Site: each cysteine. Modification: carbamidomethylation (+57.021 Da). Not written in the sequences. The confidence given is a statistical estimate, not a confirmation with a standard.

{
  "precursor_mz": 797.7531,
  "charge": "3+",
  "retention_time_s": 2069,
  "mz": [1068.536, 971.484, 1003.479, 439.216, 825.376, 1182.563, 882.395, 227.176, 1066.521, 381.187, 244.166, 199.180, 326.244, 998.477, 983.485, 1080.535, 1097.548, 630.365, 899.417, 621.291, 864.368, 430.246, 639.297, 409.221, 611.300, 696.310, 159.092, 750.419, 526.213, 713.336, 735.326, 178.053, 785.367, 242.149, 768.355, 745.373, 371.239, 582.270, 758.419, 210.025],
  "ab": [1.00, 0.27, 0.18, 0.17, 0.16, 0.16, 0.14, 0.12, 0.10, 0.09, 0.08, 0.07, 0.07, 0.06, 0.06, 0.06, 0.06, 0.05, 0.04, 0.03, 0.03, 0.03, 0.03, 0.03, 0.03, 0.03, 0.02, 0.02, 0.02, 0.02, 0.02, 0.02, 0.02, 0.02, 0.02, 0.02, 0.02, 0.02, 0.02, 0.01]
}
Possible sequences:
1. LLVVWNNQNKNPPEDSLWPK [90%]
Elemental formula: C110H167N29O31
Intensity explained: 52%
Cleavages seen: 7 of 19
Protein match: Exostosin-2 (EXT2, Q93063)
Location: 485-504
Taxon: Homo sapiens
Explained peaks: 159.09: Imm-W; 199.18: a2; 227.18: b2; 244.17: y2; 326.24: b3; 430.25: y3; 526.21: internal PPEDS; 630.37: y5; 639.30: internal PPEDSL; 971.48: y8; 1068.54: y9

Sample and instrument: The biological material was derived from Homo sapiens. Recorded for this sample: strain: FreeStyle 293-F; material: purified recombinant protein complex (EXT1-EXT2); genotype: co-expression of N-terminally truncated EXT1 and EXT2 (His-tagged, secreted); extract: in-gel trypsin digest. Cleaved with trypsin. The instrument in this experiment was Q Exactive.